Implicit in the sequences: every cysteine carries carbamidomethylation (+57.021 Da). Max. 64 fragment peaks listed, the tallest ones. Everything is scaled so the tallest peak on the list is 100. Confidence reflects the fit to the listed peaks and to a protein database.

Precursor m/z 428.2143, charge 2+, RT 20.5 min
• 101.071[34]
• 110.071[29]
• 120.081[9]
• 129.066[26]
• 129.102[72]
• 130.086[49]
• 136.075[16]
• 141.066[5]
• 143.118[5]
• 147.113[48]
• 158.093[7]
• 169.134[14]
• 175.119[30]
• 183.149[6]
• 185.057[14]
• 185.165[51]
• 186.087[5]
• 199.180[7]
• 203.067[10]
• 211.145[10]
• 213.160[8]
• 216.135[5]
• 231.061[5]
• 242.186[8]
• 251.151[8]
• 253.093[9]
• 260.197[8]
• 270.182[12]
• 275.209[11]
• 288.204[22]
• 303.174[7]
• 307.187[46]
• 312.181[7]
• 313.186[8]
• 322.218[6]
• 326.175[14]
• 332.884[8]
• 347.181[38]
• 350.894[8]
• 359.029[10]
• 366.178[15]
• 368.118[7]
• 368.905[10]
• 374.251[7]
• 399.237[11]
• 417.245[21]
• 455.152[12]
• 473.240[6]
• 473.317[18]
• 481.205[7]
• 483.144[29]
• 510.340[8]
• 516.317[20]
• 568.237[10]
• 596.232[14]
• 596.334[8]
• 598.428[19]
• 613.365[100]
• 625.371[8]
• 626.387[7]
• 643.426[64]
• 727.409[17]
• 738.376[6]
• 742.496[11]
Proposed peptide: HDDDIIK
Estimated probability: 45%
Other possibilities: HDDDILK - 45%
The I/L forms fit the peaks equally well.
Neutral mass: 854.414 Da
Fragment matches for the first candidate: 110.071 is immonium H, 129.102 is y1-H2O, 130.086 is y1-NH3, 147.113 is y1, 242.186 is y2-H2O, 253.093 is b2, 260.197 is y2, 368.118 is b3, 455.152 is a4, 483.144 is b4, 568.237 is a5, 596.232 is b5

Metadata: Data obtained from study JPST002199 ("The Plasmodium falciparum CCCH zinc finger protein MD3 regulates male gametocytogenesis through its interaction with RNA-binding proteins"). Sample conditions: organism: Plasmodium falciparum. Cleaved with trypsin. MS2 fragmentation method: HCD.